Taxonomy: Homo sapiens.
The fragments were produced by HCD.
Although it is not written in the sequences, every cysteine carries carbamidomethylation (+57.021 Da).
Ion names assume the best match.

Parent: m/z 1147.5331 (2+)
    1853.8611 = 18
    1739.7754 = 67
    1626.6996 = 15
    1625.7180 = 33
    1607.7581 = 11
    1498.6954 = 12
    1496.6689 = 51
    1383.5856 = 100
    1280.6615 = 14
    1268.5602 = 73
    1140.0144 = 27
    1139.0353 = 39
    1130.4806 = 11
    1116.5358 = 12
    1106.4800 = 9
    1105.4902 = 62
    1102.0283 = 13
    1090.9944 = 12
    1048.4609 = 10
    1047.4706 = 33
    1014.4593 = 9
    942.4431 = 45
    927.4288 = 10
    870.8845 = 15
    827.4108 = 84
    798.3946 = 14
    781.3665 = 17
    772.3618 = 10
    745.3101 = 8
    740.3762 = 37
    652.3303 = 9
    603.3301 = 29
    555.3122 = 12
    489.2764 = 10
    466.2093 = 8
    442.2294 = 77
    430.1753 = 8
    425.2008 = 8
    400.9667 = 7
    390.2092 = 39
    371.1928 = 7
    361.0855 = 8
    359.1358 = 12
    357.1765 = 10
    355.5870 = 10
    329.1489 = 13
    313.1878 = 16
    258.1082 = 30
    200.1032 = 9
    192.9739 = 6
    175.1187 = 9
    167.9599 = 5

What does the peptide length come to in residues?
Number of residues: 19.

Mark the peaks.
175.1187,y1
390.2092,y3
489.2764,y4
603.3301,y5
740.3762,y6
827.4108,y7
942.4431,y8
1105.4902,y9
1268.5602,y10
1383.5856,y11
1496.6689,y12
1625.7180,y13
1739.7754,y14
1090.9944,y18 2+
313.1878,b3
442.2294,b4
555.3122,b5
798.3946,b7
425.2008,b4-NH3
652.3303,b6-NH3
781.3665,b7-NH3
1139.0353,parent-NH3 2+
200.1032,int AQ
258.1082,int QE
357.1765,int ELN
371.1928,int QEL

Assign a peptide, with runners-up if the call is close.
{"IAQELNELDYYDSHNVNTR": 0.99}

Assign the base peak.
Ion y11 is the peak at m/z 1383.5856: the last 11 residues (DYYDSHNVNTR), charge 1+.